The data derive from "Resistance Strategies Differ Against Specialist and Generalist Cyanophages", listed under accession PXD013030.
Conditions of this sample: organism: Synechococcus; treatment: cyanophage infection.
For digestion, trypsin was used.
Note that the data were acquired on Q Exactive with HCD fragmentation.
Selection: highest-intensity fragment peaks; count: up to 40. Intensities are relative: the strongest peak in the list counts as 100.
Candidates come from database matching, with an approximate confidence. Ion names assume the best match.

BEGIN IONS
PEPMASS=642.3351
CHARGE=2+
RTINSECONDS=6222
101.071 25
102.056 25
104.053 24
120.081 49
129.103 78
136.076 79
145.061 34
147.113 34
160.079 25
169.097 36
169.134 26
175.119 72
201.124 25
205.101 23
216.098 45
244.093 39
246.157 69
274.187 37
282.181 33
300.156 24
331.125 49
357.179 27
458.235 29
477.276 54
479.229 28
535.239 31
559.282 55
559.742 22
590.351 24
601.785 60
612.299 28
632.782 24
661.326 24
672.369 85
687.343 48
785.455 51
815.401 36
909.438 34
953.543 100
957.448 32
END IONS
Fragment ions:
175.12 y1 +R
246.16 y2 +A
458.24 y4 +PD
559.28 y5 +T
672.37 y6 +I
785.46 y7 +L
953.54 y9 +PA
477.28 y9 2+
145.06 b2 +SG
216.10 b3 +A
331.13 b4 +D
612.30 b7 +PAL
169.10 int. PA
244.09 int. GAD
282.18 int. PAL
Best hit: SGADPALITPDAR - 0.99
Modifications: none
Formula: C54H90N16O20
Calculated mass: 1282.6517 Da
Intensity explained: 47%
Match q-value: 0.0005
Specificity: one end was not made by the enzyme